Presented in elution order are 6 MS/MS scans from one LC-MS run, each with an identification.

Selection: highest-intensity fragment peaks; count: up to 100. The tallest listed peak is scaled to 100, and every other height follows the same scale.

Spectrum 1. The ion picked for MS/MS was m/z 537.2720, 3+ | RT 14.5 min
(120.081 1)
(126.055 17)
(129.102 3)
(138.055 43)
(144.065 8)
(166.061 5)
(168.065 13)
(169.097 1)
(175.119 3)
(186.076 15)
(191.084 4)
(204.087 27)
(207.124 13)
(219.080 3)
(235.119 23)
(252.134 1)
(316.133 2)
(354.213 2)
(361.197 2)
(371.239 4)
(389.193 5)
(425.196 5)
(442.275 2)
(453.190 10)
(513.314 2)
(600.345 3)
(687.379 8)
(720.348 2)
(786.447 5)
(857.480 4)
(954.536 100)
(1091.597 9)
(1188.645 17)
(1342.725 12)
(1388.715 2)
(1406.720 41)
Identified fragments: 175.119 -> y1 +R; 371.239 -> y3 +PV; 442.275 -> y4 +A; 513.314 -> y5 +A; 600.345 -> y6 +S; 687.379 -> y7 +S; 786.447 -> y8 +V; 857.480 -> y9 +A; 954.536 -> y10 +P; 1091.597 -> y11 +H; 1188.645 -> y12 +P; 219.080 -> b2 +M[Oxidation]A; 316.133 -> b3 +P; 453.190 -> b4 +H; 720.348 -> b7 +PAV; 354.213 -> y3-NH3; 252.134 -> b3-CH4SO; 389.193 -> b4-CH4SO; 191.084 -> a2; 425.196 -> a4; 138.055 -> HexNAc fragment; 144.065 -> HexNAc fragment; 168.065 -> HexNAc-2H2O; 186.076 -> HexNAc-H2O; 204.087 -> HexNAc; 1406.720 -> Y0; 169.097 -> int. AP; 207.124 -> int. PH-CO; 235.119 -> int. PH
Rank 1: M[Oxidation]APHPAVSSAAPVR with O-linked sugar of composition HexNAc1 (+203.079 Da) (unlocalised) (confidence 90%)

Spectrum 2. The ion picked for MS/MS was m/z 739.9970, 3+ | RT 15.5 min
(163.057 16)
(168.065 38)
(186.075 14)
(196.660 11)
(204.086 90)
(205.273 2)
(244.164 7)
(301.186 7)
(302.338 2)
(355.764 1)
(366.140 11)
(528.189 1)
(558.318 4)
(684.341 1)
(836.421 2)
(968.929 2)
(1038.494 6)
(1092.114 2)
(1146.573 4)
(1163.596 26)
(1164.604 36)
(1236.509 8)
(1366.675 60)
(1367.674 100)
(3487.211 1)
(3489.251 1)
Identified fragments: 244.164 -> y2 +PK; 301.186 -> y3 +G; 558.318 -> y6 +GTV; 168.065 -> HexNAc-2H2O; 186.075 -> HexNAc-H2O; 204.086 -> HexNAc; 366.140 -> HexHexNAc; 528.189 -> Hex2HexNAc; 1163.596 -> Y0; 1366.675 -> Y1; 1164.604 -> Y0 isotope; 1367.674 -> Y1 isotope
Rank 1: LSQYN[Glycan:HexNAc2Hex4]GTVGPK (confidence 90%)
Chemical formula: C91H148N16O47
Intensity explained: 87%

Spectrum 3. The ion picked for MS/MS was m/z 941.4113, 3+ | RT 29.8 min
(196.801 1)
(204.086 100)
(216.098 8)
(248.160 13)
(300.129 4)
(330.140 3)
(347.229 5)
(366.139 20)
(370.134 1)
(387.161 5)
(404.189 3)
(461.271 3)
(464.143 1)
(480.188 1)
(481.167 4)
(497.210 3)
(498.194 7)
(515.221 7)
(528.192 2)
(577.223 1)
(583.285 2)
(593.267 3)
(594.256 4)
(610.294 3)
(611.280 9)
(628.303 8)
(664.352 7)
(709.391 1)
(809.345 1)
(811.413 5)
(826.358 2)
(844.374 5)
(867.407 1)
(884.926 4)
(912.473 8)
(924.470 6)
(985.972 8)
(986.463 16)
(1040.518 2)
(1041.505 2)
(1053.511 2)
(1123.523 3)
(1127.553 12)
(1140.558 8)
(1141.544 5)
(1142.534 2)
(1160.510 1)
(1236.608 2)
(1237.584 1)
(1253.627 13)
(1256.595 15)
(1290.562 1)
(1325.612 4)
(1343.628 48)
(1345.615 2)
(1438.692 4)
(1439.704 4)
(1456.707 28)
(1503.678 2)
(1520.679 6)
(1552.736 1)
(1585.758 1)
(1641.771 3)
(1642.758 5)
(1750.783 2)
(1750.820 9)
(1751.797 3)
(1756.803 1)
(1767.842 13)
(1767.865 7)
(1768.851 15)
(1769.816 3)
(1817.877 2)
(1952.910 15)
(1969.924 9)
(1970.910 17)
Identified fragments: 248.160 -> y2 +TK; 347.229 -> y3 +V; 461.271 -> y4 +N; 709.391 -> y6 +TF; 924.470 -> y8 +SQ; 1053.511 -> y9 +E; 1140.558 -> y10 +S; 1253.627 -> y11 +L; 1438.692 -> y13 +GQ; 1552.736 -> y14 +N; 216.098 -> b2 +TN; 330.140 -> b3 +N; 387.161 -> b4 +G; 515.221 -> b5 +Q; 628.303 -> b6 +L; 844.374 -> b8 +SE; 1160.510 -> b11 +SQT; 1520.679 -> b14 +FNV; 1123.523 -> y10-NH3; 1236.608 -> y11-NH3; 370.134 -> b4-NH3; 497.210 -> b5-H2O; 498.194 -> b5-NH3; 610.294 -> b6-H2O; 611.280 -> b6-NH3; 826.358 -> b8-H2O; 1290.562 -> b12-NH3; 1503.678 -> b14-NH3; 204.086 -> HexNAc; 366.139 -> HexHexNAc; 528.192 -> Hex2HexNAc; 985.972 -> Y1^2; 1767.842 -> Y0; 1970.910 -> Y1; 300.129 -> int. NGQ; 1439.704 -> y13 isotope; 1768.851 -> Y0 isotope
Rank 1: TNNGQLSESQTFN[Glycan:HexNAc2Hex4]VTK (confidence 90%)
Chemical formula: C113H184N24O59
Intensity explained: 56%

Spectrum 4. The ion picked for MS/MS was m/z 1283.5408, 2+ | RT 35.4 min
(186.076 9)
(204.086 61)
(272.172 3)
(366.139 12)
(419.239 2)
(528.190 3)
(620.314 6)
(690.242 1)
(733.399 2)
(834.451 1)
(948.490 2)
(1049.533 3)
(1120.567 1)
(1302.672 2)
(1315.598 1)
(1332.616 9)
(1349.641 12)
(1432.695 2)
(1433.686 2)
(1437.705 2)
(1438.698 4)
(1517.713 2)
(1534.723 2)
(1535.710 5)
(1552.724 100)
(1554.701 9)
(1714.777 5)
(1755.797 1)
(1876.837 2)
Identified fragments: 272.172 -> y2 +PR; 419.239 -> y3 +F; 620.314 -> y5 +SN; 733.399 -> y6 +I; 834.451 -> y7 +T; 948.490 -> y8 +N; 1049.533 -> y9 +T; 1120.567 -> y10 +A; 186.076 -> HexNAc-H2O; 204.086 -> HexNAc; 366.139 -> HexHexNAc; 528.190 -> Hex2HexNAc; 1349.641 -> Y0; 1552.724 -> Y1; 1755.797 -> Y2
Rank 1: DN[Glycan:HexNAc2Hex5]ATNTISNFPR (confidence 90%)
Chemical formula: C102H164N20O56
Intensity explained: 82%

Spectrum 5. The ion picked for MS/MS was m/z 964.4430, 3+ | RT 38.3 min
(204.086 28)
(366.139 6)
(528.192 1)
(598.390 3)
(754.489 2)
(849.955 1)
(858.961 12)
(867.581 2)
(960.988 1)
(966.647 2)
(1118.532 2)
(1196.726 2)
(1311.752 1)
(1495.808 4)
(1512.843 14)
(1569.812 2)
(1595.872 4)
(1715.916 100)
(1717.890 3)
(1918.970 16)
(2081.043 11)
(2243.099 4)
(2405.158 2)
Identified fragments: 598.390 -> y5; 754.489 -> y6 +R; 867.581 -> y7 +L; 966.647 -> y8 +V; 1196.726 -> y10 +TE; 1311.752 -> y11 +D; 204.086 -> HexNAc; 366.139 -> HexHexNAc; 528.192 -> Hex2HexNAc; 1512.843 -> Y0; 1715.916 -> Y1; 1918.970 -> Y2; 2081.043 -> Y3; 2243.099 -> Y4; 2405.158 -> Y5
Rank 1: SN[Glycan:HexNAc2Hex6]DTEVLRPLLQK (confidence 90%)
Chemical formula: C117H199N21O62
Intensity explained: 87%

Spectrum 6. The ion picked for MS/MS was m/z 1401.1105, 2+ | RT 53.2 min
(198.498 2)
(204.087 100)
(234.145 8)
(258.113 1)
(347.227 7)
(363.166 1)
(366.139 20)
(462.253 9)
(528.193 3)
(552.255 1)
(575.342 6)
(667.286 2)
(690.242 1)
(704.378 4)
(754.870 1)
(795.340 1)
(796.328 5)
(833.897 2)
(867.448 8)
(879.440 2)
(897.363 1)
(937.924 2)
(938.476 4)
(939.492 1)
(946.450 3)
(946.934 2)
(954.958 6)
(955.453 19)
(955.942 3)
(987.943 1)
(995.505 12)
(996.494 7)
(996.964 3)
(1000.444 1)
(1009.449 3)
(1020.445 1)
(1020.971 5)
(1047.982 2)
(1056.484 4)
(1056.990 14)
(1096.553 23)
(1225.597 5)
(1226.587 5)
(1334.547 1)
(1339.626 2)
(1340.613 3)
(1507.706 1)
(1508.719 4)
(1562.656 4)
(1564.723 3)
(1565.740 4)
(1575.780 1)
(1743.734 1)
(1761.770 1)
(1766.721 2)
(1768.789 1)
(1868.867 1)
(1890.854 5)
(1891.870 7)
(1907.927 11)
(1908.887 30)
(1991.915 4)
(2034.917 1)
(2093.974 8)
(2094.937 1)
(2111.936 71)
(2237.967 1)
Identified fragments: 234.145 -> y2 +SK; 347.227 -> y3 +L; 462.253 -> y4 +D; 575.342 -> y5 +L; 704.378 -> y6 +E; 867.448 -> y7 +Y; 938.476 -> y8 +A; 995.505 -> y9 +G; 1096.553 -> y10 +T; 1225.597 -> y11 +E; 1339.626 -> y12 +N; 1507.706 -> y14 +PA; 1564.723 -> y15 +G; 1334.547 -> b13; 1562.656 -> b15 +LD; 552.255 -> b6-H2O; 667.286 -> b7-NH3; 795.340 -> b8-H2O; 796.328 -> b8-NH3; 897.363 -> b9-NH3; 204.087 -> HexNAc; 366.139 -> HexHexNAc; 528.193 -> Hex2HexNAc; 954.958 -> Y0^2; 1056.484 -> Y1^2; 1908.887 -> Y0; 2111.936 -> Y1
Rank 1: WGTGPAN[Glycan:HexNAc2Hex3]ETGAYELDLSK (confidence 90%)
Chemical formula: C118H181N23O55
Intensity explained: 71%

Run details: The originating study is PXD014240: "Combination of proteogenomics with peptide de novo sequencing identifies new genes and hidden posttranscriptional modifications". The sample analysed here came from Sordaria macrospora. Sample conditions: strain: R19027 (wild type); genotype: wild type; genome: PRJNA391581; material: mycelium; time: 7 days; medium: BMM liquid medium; method: trypsin digestion, pH 8. Enzymatic digestion was performed using trypsin.